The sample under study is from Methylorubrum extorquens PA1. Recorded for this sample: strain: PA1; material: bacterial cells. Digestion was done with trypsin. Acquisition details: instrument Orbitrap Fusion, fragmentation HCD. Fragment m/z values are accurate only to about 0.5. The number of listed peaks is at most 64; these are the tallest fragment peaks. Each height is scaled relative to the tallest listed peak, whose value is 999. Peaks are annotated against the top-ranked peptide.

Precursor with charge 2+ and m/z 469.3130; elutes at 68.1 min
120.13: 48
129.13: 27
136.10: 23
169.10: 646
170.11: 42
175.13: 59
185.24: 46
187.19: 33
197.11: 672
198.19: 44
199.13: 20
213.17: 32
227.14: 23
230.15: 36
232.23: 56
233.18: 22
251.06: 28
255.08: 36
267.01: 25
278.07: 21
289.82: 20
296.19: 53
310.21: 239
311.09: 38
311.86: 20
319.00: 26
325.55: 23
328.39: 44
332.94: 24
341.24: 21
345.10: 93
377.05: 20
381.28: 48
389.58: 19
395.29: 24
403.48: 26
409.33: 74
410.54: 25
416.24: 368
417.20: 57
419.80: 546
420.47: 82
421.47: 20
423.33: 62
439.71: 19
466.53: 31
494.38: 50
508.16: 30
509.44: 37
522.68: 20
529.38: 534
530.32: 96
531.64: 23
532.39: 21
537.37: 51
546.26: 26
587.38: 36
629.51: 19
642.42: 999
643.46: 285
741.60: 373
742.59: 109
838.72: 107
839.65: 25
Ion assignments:
* 175.13 = y1
* 232.23 = y2
* 345.10 = y3
* 416.24 = y4
* 529.38 = y5
* 642.42 = y6
* 741.60 = y7
* 838.72 = y8
* 419.80 = y8²⁺
* 197.11 = b2
* 296.19 = b3
* 409.33 = b4
* 169.10 = a2
* 381.28 = a4
* 494.38 = a5
* 417.20 = y4+i
* 530.32 = y5+i
* 643.46 = y6+i
* 742.59 = y7+i
* 839.65 = y8+i
Candidates:
1. VPVLLALGR | high, 99%
Modified residues: none
Molecular formula: C44H80N12O10
Share of listed intensity explained: 77%
Backbone bonds with an ion: 8 of 8
Source protein: Threonine--tRNA ligase (thrS, A0A2N9AS65)
Location: 601-609
Species: Methylorubrum extorquens
Measured neutral mass: 936.611 Da
Order not shown by the fragments: none